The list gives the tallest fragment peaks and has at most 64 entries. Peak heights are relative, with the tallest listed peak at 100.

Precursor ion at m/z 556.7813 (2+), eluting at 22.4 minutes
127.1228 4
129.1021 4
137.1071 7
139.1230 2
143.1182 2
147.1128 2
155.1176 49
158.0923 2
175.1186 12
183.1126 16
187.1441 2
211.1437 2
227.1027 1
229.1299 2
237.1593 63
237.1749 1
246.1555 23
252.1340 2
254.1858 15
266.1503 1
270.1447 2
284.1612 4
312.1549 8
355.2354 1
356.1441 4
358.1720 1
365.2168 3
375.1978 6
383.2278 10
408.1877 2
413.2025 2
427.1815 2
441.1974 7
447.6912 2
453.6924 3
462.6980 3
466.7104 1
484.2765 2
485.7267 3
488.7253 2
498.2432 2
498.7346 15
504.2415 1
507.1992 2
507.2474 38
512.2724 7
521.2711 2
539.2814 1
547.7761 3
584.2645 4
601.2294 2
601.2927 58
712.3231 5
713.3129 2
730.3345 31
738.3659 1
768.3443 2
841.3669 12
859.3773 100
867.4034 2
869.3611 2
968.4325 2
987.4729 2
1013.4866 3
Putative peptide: (+26.02)-VKEEPEEAR, probability 0.80
Neutral mass: 1111.548 Da
Fragment ions:
127.1228 4 unknown
129.1021 4 unknown
137.1071 7 unknown
139.1230 2 unknown
143.1182 2 unknown
147.1128 2 unknown
155.1176 49 unknown
158.0923 2 y1-NH3+
175.1186 12 y1+
183.1126 16 unknown
187.1441 2 unknown
211.1437 2 unknown
227.1027 1 internal EP
229.1299 2 y2-NH3+
237.1593 63 b2-NH3+
237.1749 1 unknown
246.1555 23 y2+
252.1340 2 unknown
254.1858 15 b2+
266.1503 1 unknown
270.1447 2 unknown
284.1612 4 unknown
312.1549 8 unknown
355.2354 1 a3+
356.1441 4 internal EEP
358.1720 1 y3-NH3+
365.2168 3 b3-H2O+
375.1978 6 y3+
383.2278 10 b3+
408.1877 2 unknown
413.2025 2 unknown
427.1815 2 internal PEEA
441.1974 7 unknown
447.6912 2 unknown
453.6924 3 unknown
462.6980 3 unknown
466.7104 1 unknown
484.2765 2 a4+
485.7267 3 y8-NH3++
488.7253 2 unknown
498.2432 2 unknown
498.7346 15 unknown
504.2415 1 y4+
507.1992 2 unknown
507.2474 38 unknown
512.2724 7 b4+
521.2711 2 unknown
539.2814 1 unknown
547.7761 3 precursor-H2O++
584.2645 4 y5-NH3+
601.2294 2 unknown
601.2927 58 y5+
712.3231 5 y6-H2O+
713.3129 2 y6-NH3+
730.3345 31 y6+
738.3659 1 b6+
768.3443 2 unknown
841.3669 12 y7-H2O+
859.3773 100 y7+
867.4034 2 b7+
869.3611 2 unknown
968.4325 2 unknown
987.4729 2 y8+
1013.4866 3 unknown

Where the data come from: Sample species: Marchantia polymorpha. Proteins were cut into peptides with trypsin. Fragmentation was carried out by HCD, with Orbitrap Exploris 480 as the instrument.